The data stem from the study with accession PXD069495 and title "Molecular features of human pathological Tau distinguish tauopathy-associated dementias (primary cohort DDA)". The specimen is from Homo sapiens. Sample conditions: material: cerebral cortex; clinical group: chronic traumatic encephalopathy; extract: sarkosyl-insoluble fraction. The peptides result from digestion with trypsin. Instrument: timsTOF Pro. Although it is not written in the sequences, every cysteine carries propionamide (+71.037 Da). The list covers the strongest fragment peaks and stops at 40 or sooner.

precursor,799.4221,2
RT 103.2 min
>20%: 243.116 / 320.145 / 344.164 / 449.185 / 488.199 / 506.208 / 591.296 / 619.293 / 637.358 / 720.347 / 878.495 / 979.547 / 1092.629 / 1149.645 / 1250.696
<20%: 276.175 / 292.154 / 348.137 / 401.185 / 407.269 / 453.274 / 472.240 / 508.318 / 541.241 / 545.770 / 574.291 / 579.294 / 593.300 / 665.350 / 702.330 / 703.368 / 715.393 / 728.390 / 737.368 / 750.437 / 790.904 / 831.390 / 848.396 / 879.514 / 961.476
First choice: [Delta:H(2)C(2)]-FCTGLTQIETLFK - 0.90
Theoretical neutral mass: 1596.8222 Da; Bonds covered: 9 of 12; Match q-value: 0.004; Taxon: Homo sapiens
Fragment assignments: 506.208 [b4], 979.547 [y8], 637.358 [y5], 1149.645 [y10], 619.293 [b5], 488.199 [b4-H2O], 1250.696 [y11], 320.145 [a2], 1092.629 [y9], 449.185 [b3], 878.495 [y7], 720.347 [b6], 591.296 [a5], 750.437 [y6], 702.330 [b6-H2O], 508.318 [y4], 348.137 [b2], 961.476 [b8], 472.240 [internal TQIE], 407.269 [y3], 848.396 [b7], 790.904 [precursor-NH3^2]